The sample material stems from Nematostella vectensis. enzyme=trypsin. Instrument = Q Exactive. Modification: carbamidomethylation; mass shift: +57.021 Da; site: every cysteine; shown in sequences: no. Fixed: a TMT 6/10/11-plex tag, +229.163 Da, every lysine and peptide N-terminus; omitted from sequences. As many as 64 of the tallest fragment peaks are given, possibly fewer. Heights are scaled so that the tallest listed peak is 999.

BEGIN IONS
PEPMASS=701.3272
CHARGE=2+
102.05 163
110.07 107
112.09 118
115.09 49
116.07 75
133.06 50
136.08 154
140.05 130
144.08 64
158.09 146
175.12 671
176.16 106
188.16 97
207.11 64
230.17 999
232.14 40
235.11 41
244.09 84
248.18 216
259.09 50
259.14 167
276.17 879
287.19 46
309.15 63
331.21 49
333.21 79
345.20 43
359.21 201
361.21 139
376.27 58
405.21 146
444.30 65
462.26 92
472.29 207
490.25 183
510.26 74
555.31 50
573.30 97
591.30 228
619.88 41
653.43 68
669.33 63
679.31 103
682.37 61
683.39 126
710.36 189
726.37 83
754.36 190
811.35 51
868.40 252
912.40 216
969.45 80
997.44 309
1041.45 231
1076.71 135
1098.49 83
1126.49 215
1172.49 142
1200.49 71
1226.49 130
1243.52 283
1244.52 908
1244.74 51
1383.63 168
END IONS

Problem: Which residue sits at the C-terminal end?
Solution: Arginine, R.

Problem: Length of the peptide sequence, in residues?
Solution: The peptide has 9 residues.

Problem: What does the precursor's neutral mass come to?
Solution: That works out to 1400.640 Da: (m/z − 1.00728) × 2.

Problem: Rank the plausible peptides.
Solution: METYNEETR
Assignment confidence: high, 99%

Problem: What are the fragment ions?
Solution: {"cleaved tag": 230.17, "y2": 276.17, "y1": 175.12, "b6": 997.44, "b5": 868.40, "y8": 1041.45, "b3": 591.30, "y7": 912.40, "b7": 1126.49, "b4": 754.36, "b2": 490.25, "y2-17": 259.14, "imm. E": 102.05, "imm. Y": 136.08, "y3": 405.21, "y1-17": 158.09, "b1": 361.21, "imm. R-17": 112.09, "a2": 462.26, "int(NE)": 244.09, "a7": 1098.49, "a4": 726.37, "a6": 969.45, "a1": 333.21, "y6": 811.35, "int(EE)": 259.09}

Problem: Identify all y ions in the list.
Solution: y1, y2, y3, y6, y7 and y8.